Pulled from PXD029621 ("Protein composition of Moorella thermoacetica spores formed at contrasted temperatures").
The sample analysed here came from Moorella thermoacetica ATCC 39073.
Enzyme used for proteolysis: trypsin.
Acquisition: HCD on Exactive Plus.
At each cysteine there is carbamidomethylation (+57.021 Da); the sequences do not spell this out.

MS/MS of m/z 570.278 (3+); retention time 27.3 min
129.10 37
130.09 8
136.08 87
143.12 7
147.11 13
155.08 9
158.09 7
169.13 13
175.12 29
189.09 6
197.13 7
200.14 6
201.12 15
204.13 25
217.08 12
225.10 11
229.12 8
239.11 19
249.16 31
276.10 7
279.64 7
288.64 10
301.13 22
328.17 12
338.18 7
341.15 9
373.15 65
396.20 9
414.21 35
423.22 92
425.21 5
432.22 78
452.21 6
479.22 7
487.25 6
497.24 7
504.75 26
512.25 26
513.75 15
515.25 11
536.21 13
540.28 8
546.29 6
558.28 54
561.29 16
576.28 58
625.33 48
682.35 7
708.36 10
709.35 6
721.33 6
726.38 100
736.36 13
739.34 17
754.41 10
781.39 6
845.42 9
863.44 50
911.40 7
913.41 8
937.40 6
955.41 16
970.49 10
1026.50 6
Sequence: AKEASAPVSEYPGW[+31.9898]GK [85%]
Mods: dioxidation on W14
Calculated mass: 1707.8104 Da
Intensity explained: 36%
Bond coverage: 10 of 15
Source protein: Corrinoid/iron-sulfur protein small subunit (acsD, Q07341)
Location: 260-275
Species: Moorella thermoacetica
Ion assignments: 136.08 imm. Y; 373.15 int(PGW[+31.9898]); 576.28 y5; 558.28 b6; 129.10 y1-H2O; 204.13 y2; 739.34 y6; 955.41 y8; 147.11 y1; 536.21 int(YPGW[+31.9898]); 328.17 b7++; 288.64 y5++; 970.49 b10; 754.41 b8; 130.09 y1-NH3; 540.28 b6-H2O; 479.22 y4; 200.14 b2; 487.25 b5; 937.40 y8-H2O